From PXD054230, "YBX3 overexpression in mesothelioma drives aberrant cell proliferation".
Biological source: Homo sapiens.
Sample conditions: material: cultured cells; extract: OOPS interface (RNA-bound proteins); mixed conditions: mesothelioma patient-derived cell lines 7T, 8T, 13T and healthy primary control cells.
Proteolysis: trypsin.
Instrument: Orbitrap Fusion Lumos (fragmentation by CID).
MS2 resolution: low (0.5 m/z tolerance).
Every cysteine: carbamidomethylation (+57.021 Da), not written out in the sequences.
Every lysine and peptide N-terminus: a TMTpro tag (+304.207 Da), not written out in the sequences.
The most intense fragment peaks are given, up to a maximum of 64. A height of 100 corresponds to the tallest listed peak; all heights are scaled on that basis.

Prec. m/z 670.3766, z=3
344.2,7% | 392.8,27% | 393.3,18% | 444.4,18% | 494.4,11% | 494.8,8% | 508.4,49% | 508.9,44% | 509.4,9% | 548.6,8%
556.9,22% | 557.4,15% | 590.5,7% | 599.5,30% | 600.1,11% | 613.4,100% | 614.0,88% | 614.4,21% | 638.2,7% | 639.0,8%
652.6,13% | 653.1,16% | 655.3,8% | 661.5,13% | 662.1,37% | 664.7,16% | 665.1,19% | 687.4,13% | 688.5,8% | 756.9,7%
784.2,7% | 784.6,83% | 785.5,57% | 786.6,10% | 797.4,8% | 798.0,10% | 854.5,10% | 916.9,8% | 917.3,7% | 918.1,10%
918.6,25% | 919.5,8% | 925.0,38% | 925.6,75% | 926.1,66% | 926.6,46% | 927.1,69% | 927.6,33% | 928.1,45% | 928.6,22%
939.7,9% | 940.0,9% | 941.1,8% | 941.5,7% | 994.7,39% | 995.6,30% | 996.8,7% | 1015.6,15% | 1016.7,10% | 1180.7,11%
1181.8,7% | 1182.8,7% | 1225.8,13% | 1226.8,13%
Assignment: RPNQSQPLPPSSLQR (very high, 99%)
Formula: C80[13C]7H146N26[15N]2O26; Backbone bonds with an ion: 8 of 14; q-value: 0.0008; Organism: Homo sapiens; Neutral mass: 2008.108 Da; Residues the ladder does not order: R1-S5, L13-Q14
Fragment matches: b8^2+ (613.4), y7 (784.6), b6^2+ (508.4), y9 (994.7), b9^2+ (662.1), y9 iso1 (995.6), y7^2+ (392.8), b7^2+ (556.9), b5^2+ (444.4), precursor-H2O^3+ (664.7), b9-H2O^2+ (653.1), b6 (1015.6), y6 (687.4), b8 (1225.8), b14^2+ (918.1), b6 iso1 (1016.7), b12^2+ (797.4), y6 iso1 (688.5), b3-NH3 (655.3), y5 (590.5), y6^2+ (344.2)